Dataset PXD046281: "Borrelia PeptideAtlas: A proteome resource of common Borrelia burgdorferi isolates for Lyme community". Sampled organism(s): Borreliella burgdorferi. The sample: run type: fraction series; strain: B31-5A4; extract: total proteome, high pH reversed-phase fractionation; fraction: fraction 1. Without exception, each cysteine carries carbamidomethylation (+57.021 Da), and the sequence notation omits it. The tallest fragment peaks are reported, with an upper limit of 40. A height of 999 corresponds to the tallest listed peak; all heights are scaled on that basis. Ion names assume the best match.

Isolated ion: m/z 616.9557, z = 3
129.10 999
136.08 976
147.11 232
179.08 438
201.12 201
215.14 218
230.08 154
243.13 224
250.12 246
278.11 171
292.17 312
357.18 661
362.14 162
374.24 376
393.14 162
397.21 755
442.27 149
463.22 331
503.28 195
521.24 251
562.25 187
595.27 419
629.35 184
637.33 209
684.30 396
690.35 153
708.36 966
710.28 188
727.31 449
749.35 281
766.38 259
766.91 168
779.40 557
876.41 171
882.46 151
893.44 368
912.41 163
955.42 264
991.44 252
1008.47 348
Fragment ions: no ion series assigned
What it could be: no reliable match